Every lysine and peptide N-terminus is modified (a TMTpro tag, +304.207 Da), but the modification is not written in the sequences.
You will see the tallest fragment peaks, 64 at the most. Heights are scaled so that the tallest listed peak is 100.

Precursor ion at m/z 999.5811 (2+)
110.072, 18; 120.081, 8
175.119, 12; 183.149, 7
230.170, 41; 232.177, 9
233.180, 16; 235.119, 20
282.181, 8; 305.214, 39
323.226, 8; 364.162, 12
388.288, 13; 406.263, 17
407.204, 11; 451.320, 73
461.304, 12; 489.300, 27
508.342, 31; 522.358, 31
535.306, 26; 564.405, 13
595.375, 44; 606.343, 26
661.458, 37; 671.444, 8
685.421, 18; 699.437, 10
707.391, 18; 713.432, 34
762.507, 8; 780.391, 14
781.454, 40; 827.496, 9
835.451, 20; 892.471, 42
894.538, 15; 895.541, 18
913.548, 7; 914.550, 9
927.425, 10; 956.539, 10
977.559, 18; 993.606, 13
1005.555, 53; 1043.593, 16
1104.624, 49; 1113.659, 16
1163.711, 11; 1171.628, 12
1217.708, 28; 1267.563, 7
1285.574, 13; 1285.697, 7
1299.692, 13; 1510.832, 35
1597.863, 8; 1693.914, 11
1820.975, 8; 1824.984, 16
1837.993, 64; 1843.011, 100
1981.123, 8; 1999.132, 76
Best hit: TEATQGLVLWSGK 99%
PTMs: only the fixed ones
Monoisotopic mass: 1997.1443 Da
Precursor error: +1.7 ppm
Intensity explained: 39%
Backbone bonds with an ion: 12 of 12
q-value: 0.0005
Observed mass: 1997.148 Da
Assignments: 305.214 tag ion; 406.263 b1; 451.320 y1; 508.342 y2; 535.306 b2; 595.375 y3; 606.343 b3; 707.391 b4; 781.454 y4; 835.451 b5; 892.471 b6; 894.538 y5; 977.559 a7; 993.606 y6; 1005.555 b7; 1104.624 b8; 1163.711 y8; 1217.708 b9

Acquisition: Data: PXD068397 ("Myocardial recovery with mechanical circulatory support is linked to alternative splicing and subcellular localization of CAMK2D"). Sample from Homo sapiens. Digestion enzyme: trypsin. The peptides were measured on Q Exactive HF-X. Processing: isotope clusters collapsed and converted to charge 1; other peaks left as measured.